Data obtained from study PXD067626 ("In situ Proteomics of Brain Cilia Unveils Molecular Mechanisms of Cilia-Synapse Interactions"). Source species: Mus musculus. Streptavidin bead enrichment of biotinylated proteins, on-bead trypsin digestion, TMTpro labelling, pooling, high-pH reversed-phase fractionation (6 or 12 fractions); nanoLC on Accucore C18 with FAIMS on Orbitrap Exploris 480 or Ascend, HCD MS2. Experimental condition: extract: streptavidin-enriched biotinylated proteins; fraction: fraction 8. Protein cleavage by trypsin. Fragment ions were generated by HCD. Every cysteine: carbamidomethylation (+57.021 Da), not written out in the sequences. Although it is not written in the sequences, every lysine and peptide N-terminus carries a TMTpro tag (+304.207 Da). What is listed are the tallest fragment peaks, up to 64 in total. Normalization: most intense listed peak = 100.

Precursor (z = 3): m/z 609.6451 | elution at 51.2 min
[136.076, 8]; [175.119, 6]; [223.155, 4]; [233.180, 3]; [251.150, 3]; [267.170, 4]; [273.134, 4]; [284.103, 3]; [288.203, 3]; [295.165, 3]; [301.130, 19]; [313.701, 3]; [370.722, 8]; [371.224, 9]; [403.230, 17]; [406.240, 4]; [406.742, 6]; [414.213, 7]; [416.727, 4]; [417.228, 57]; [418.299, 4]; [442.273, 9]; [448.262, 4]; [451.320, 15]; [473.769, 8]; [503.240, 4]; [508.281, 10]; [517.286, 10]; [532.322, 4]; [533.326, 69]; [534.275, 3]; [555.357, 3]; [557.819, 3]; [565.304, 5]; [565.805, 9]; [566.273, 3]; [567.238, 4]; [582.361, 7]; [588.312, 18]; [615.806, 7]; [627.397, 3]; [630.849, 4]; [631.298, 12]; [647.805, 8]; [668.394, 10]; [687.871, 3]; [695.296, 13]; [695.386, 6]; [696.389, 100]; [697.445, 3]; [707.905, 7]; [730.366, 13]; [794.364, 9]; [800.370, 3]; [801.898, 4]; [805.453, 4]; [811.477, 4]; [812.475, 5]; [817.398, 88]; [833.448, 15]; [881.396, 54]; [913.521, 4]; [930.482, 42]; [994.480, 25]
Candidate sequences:
1. LDYHISVQNM(ox)MR: 55%
2. LDYHISVQNMM(ox)R: 45%
Source protein: ATP synthase peripheral stalk subunit b, mitochondrial (Atp5pb, Q9CQQ7); Protein positions: 197-208; Measured neutral mass: 1825.913 Da
Ion assignments (top candidate):
immonium Y	136.08
y1	175.12
internal HI-CO	223.16
internal HI	251.15
internal YH-CO	273.13
internal YH	301.13
internal YHI	414.21
b4²⁺	417.23
b1	418.30
b5²⁺	473.77
y4-CH4SO	503.24
b6-H2O²⁺	508.28
b6²⁺	517.29
b2	533.33
y9-CH4SO²⁺	534.28
b7-H2O²⁺	557.82
y9²⁺	566.27
y4	567.24
parent-CH4SO³⁺	588.31
y10-CH4SO²⁺	615.81
b8²⁺	630.85
y5-CH4SO	631.30
y10²⁺	647.81
a3	668.39
b9²⁺	687.87
y5	695.30
b3	696.39
y6-CH4SO	730.37
y6	794.36
a4	805.45
y7-CH4SO	817.40
b4	833.45
y7	881.40
y8-CH4SO	930.48
y8	994.48